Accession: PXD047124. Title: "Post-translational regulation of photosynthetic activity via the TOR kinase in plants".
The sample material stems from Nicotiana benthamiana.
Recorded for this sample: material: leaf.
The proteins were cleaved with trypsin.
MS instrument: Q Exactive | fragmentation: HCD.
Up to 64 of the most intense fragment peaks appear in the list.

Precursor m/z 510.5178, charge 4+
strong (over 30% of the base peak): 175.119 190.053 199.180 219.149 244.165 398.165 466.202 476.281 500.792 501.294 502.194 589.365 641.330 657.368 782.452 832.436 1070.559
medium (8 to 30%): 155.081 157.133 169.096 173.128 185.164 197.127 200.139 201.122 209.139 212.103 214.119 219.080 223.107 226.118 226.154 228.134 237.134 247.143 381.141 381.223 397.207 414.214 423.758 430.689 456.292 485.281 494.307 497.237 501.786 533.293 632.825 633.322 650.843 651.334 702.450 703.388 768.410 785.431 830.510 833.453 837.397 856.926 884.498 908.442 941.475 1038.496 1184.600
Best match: VNLDKEFESM[+15.9949]QLLSNKK
Reliability: 90%
Formula: C88H147N23O30S; Precursor mass error: +0.8 ppm; Share of listed intensity explained: 11%; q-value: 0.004; Residues the ladder does not order: V1-N2, D4-M10, S14-K17
Annotated peaks: y5+++ at 197.127, b2 at 214.119, y4 at 476.281, y5 at 589.365, y6 at 702.450, y7 at 830.510, y14++ at 856.926
Probably co-isolated: VFPNGEVQYLHPK, charge 3, m/z 509.94; its peaks: y2 at 244.165, b2 at 247.143, y3 at 381.223, y4 at 494.307, y5 at 657.368, y6 at 785.431, y7 at 884.498, y9 at 1070.559, y10 at 1184.600